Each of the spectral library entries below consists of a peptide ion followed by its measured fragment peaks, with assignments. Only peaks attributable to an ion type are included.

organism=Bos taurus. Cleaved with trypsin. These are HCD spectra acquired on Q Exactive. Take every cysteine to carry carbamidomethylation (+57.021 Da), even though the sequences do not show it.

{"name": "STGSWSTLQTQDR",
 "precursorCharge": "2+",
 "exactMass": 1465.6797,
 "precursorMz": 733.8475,
 "peak_list": [[159.0918,213,"immonium W"],[161.0918,101,"a2"],[171.0762,78,"b2-18"],[175.1187,195,"y1"],[189.0872,158,"b2"],[228.0965,116,"b3-18"],[290.1449,71,"y2"],[315.1305,127,"b4-18"],[333.1398,121,"b4"],[418.2051,106,"y3"],[501.2057,187,"b5-18"],[519.2517,367,"y4"],[630.2875,71,"y5-17"],[647.3109,379,"y5"],[724.8357,68,"prec-18^2"],[760.3940,372,"y6"],[861.4424,515,"y7"],[930.4573,67,"y8-18"],[948.4752,999,"y8"],[1134.5548,369,"y9"],[1221.5918,83,"y10"],[1278.6183,204,"y11"]]}
Confidence: 99%